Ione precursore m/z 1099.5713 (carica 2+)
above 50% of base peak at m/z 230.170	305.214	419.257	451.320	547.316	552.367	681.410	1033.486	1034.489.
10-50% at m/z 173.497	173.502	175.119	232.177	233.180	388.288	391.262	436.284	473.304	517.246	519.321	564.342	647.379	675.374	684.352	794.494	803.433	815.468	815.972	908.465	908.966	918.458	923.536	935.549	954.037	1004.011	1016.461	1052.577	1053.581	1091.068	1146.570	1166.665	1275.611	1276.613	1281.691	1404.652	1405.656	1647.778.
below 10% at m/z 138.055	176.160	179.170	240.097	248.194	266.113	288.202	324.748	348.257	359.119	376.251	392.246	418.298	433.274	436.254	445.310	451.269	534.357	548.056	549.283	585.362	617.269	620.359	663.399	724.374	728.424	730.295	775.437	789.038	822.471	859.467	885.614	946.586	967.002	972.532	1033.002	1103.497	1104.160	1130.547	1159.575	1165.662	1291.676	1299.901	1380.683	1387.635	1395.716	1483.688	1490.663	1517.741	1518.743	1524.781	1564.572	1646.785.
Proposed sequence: (+304.21)-NQQQDDIEELETK(+304.21)
Conf.: very strong
Other candidates: nothing close
PTMs: a TMTpro tag on the N-terminus and a TMTpro tag on K13 | Calculated monoisotopic mass: 2197.1360 Da | Bonds covered: 12 of 12 | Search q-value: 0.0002
What each peak is: 305.214 = cleaved tag, 359.119 = QDD internal, 391.262 = a1, 419.257 = b1, 451.320 = y1, 519.321 = a2, 534.357 = y2-H2O, 547.316 = b2, 552.367 = y2, 647.379 = a3, 663.399 = y3-H2O, 675.374 = b3, 681.410 = y3, 775.437 = a4, 794.494 = y4, 803.433 = b4, 918.458 = b5, 923.536 = y5, 1016.461 = b6-NH3, 1033.486 = b6, 1034.489 = b6 iso1, 1052.577 = y6, 1053.581 = y6 iso1, 1091.068 = precursor-NH3²⁺, 1146.570 = b7, 1165.662 = y7, 1275.611 = b8, 1387.635 = b9-NH3, 1395.716 = y9, 1404.652 = b9, 1405.656 = b9 iso1, 1517.741 = b10, 1518.743 = b10 iso1, 1646.785 = b11, 1647.778 = b11 iso1

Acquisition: The material is from Rattus norvegicus. The digestion used trypsin. Fragmentation was carried out by HCD, with Orbitrap Fusion as the instrument.